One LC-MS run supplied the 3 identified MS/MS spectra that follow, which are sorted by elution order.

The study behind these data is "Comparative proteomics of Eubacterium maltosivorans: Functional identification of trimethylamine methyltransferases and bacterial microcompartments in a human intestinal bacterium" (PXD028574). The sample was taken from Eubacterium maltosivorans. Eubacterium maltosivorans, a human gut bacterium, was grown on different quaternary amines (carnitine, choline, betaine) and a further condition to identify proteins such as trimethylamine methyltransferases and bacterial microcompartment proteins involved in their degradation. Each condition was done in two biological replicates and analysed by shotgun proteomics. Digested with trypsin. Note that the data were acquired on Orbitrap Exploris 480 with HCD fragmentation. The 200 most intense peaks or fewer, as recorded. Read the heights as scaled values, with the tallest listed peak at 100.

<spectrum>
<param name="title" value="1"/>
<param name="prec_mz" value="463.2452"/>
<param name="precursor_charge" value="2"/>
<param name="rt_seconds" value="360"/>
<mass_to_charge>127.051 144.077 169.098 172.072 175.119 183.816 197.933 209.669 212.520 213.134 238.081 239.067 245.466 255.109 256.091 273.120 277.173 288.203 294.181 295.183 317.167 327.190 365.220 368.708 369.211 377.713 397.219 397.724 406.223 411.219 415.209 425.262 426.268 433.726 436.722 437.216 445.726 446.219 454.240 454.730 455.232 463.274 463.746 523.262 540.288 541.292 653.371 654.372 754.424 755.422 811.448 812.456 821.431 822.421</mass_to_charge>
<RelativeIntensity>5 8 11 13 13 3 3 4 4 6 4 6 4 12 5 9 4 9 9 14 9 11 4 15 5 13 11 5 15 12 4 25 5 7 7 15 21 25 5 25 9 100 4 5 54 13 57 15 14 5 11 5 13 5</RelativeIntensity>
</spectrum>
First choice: NGTIDHIR
Reliability: 99%
Labelled peaks:
- 144.077: a2
- 172.072: b2
- 175.119: y1
- 255.109: b3-H2O
- 256.091: b3-NH3
- 273.120: b3
- 288.203: y2
- 327.190: y5²⁺
- 368.708: y6-H2O²⁺
- 369.211: y6-H2O²⁺ M+1
- 377.713: y6²⁺
- 397.219: y7-H2O²⁺
- 397.724: y7-H2O²⁺ M+1
- 406.223: y7²⁺
- 425.262: y3
- 426.268: y3 M+1
- 454.240: parent-H2O²⁺
- 454.730: parent-NH3²⁺
- 455.232: parent-NH3²⁺ M+1
- 523.262: y4-NH3
- 540.288: y4
- 541.292: y4 M+1
- 653.371: y5
- 654.372: y5 M+1
- 754.424: y6
- 755.422: y6 M+1
- 811.448: y7
- 812.456: y7 M+1

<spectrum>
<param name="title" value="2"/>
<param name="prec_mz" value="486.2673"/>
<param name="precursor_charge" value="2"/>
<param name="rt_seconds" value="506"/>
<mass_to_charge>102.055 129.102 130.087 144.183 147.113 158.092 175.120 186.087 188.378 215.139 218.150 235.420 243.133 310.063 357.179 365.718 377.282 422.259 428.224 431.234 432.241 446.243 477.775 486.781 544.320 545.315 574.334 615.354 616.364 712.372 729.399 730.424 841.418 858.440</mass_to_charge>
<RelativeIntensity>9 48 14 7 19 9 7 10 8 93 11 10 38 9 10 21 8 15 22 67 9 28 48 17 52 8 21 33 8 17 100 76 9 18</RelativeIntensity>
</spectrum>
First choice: LENAIGQAR
Reliability: 99%
Labelled peaks:
- 102.055: Imm-E
- 158.092: y1-NH3
- 175.120: y1
- 186.087: internal-NA
- 215.139: a2
- 243.133: b2
- 357.179: b3
- 431.234: y4
- 432.241: y4 M+1
- 544.320: y5
- 615.354: y6
- 712.372: y7-NH3
- 729.399: y7
- 841.418: y8-NH3
- 858.440: y8

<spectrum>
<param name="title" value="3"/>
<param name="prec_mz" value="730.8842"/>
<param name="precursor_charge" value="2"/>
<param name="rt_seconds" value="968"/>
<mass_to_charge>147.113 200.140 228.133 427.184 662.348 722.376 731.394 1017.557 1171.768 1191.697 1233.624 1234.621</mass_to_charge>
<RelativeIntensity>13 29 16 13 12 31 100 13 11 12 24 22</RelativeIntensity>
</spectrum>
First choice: QVSEIEINQSSVK
Reliability: 90%
Labelled peaks:
- 147.113: y1
- 200.140: a2
- 228.133: b2
- 427.184: b4-NH3
- 662.348: y6
- 722.376: parent-NH3²⁺
- 1017.557: y9
- 1233.624: y11
- 1234.621: y11 M+1